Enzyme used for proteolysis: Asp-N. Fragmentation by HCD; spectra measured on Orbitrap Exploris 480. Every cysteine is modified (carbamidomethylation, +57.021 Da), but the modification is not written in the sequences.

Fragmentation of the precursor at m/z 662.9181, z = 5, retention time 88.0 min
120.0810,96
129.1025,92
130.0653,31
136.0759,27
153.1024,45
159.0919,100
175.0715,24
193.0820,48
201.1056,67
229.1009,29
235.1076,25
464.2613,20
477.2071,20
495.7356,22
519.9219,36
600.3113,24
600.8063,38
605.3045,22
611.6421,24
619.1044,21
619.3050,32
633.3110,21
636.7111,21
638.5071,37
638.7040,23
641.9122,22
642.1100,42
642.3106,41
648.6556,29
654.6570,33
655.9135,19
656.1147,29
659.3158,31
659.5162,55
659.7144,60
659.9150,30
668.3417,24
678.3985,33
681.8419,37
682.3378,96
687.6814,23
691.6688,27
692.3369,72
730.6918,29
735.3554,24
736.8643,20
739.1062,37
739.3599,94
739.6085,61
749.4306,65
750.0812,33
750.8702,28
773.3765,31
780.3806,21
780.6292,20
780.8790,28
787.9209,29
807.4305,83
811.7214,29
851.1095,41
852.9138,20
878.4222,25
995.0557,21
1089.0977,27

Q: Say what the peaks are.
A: y2+ +SS (193.0820), y4+ +HF (477.2071), y5+ +K (605.3045), y6+ +S (692.3369), y7+ +W (878.4222), b9++ (495.7356), b11++ +PL (600.8063), b12++ +Y (682.3378), b13++ +H (750.8702), b14+++ +G (519.9219), b15++ +F (852.9138), b16+++ +K (611.6421), b17+++ +E (654.6570), b18+++ +V (687.6814), b19+++ +E (730.6918), b21+++ +EN (811.7214), a2+ (175.0715), precursor-H2O^5 (659.3158), precursor-NH3^5 (659.5162), Imm-F (120.0810), Imm-Y (136.0759), Imm-W (159.0919), precursor-NH3^5 13C (659.7144), precursor-NH3^5 13C2 (659.9150)

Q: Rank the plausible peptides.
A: DSN[+0.9840]SRRATTPLYHGFKEVEENWSKHFSS
Estimated confidence: 85%

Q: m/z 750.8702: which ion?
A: The ion at m/z 750.8702 is b13++, corresponding to the first 13 residues (DSNSRRATTPLYH), charge 2+.

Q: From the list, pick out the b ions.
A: b9, b11, b12, b13, b14, b15, b16, b17, b18, b19 and b21.

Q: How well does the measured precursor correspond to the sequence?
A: That is an error of +3.1 ppm, since the calculated m/z is 662.9161.